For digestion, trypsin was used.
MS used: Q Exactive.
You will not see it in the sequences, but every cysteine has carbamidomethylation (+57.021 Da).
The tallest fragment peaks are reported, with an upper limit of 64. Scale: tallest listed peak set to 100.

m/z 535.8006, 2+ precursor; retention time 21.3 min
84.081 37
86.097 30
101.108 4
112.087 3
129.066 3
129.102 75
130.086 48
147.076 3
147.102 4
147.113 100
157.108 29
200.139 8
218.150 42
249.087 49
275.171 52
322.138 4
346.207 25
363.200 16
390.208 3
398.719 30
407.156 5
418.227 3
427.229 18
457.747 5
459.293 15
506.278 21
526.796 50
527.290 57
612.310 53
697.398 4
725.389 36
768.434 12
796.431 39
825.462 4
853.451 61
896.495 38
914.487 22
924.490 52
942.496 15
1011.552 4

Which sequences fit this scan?
RPSAAELAGAK, probability 0.99

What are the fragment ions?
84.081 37 imm K-NH3
86.097 30 imm L/I
101.108 4 imm K
112.087 3 imm R-NH3
129.066 3 int. AG
129.102 75 y1-H2O+
130.086 48 y1-NH3+
147.076 3 none
147.102 4 none
147.113 100 y1+
157.108 29 none
200.139 8 y2-H2O+
218.150 42 y2+
249.087 49 none
275.171 52 y3+
322.138 4 none
346.207 25 y4+
363.200 16 b7++
390.208 3 b8-NH3++
398.719 30 b8++
407.156 5 none
418.227 3 b9-H2O++
427.229 18 b9++
457.747 5 y10++
459.293 15 y5+
506.278 21 none
526.796 50 prec-H2O++
527.290 57 prec-NH3++
612.310 53 b6+
697.398 4 a7+
725.389 36 b7+
768.434 12 a8+
796.431 39 b8+
825.462 4 a9+
853.451 61 b9+
896.495 38 a10+
914.487 22 y10+
924.490 52 b10+
942.496 15 none
1011.552 4 none

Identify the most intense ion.
Assignment for m/z 147.113: y1+, i.e. the last residue (K), charge 1+.

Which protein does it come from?
proton-translocating NAD(P)(+) transhydrogenase (F7D13_11055, A0ABX6EIP5, Methylocystis rosea), residues 76 to 86 (not unique: other genes encoding it, 1).

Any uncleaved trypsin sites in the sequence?
No site was missed.